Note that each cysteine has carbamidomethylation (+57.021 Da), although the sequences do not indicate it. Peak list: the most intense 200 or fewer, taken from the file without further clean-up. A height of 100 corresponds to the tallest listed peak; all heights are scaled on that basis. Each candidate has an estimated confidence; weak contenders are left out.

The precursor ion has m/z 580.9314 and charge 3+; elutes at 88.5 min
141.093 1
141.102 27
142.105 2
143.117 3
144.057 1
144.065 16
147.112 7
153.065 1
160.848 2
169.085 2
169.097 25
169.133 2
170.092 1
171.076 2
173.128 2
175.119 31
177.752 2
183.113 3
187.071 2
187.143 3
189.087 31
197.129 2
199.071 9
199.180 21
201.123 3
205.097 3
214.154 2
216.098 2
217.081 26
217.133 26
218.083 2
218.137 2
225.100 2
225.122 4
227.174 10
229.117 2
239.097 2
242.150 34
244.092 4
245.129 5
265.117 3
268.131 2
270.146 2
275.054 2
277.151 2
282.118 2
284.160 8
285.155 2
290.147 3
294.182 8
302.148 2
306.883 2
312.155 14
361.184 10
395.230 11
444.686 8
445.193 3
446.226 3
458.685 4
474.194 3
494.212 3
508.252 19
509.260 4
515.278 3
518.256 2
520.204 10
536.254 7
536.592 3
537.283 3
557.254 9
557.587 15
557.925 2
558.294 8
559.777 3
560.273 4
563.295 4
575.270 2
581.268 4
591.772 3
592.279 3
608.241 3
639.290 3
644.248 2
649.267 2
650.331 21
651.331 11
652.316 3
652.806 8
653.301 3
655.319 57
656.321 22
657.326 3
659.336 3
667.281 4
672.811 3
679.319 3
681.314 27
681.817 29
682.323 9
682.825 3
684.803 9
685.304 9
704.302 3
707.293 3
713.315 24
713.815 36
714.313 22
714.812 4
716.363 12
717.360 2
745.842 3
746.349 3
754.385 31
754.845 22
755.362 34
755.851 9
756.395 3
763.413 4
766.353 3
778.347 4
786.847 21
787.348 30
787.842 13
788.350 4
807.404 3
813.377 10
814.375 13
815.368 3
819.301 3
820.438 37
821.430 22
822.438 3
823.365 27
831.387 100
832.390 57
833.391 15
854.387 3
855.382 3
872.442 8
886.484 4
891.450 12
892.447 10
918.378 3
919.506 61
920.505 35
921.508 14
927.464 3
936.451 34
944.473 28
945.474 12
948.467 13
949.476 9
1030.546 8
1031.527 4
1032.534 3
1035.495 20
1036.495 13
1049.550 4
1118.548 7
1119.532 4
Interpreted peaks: y1 at 175.119 | y2 at 290.147 | y3 at 361.184 | y4 at 508.252 | y5 at 655.319 | y6 at 754.385 | y7 at 891.450 | y7(2+) at 446.226 | y8 at 948.467 | y9 at 1035.495 | y9(2+) at 518.256 | y10(2+) at 591.772 | y12(2+) at 684.803 | y13(2+) at 713.315 | y14(2+) at 786.847 | y15(3+) at 557.254 | b2 at 169.097 | y10-CH4SO(2+) at 559.777 | y12-CH4SO(2+) at 652.806 | y13-CH4SO(2+) at 681.314 | y13-H2O(2+) at 704.302 | y14-CH4SO(2+) at 754.845 | a2 at 141.102 | GGE internal at 244.092 | SGH internal at 282.118 | PFG internal at 302.148 | a2 isotope at 142.105 | y4 isotope at 509.260 | y15(3+) isotope at 557.587 | y15(3+) 2nd isotope at 557.925 | y10(2+) isotope at 592.279 | y12-CH4SO(2+) isotope at 653.301 | y5 isotope at 656.321 | y5 2nd isotope at 657.326 | y13-CH4SO(2+) isotope at 681.817 | y13-CH4SO(2+) 2nd isotope at 682.323 | y13-CH4SO(2+) 3rd isotope at 682.825 | y12(2+) isotope at 685.304 | y13(2+) isotope at 713.815 | y13(2+) 2nd isotope at 714.313 | y13(2+) 3rd isotope at 714.812 | y14(2+) isotope at 787.348 | y7 isotope at 892.447 | y8 isotope at 949.476 | y9 isotope at 1036.495
Rank 1: APFGGEM[Oxidation]SGHVFFADR [confident, 99%]
Mods: oxidation on M7; Calculated monoisotopic mass: 1739.7726 Da; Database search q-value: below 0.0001

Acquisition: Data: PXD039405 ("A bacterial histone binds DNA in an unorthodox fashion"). Recorded for this sample: organism: Bdellovibrio bacteriovorus; material: cells; extract: whole cell extract; method: Q Exactive, HCD, 120 min gradient. Peptides were produced with trypsin as the protease. Fragmentation was done with HCD.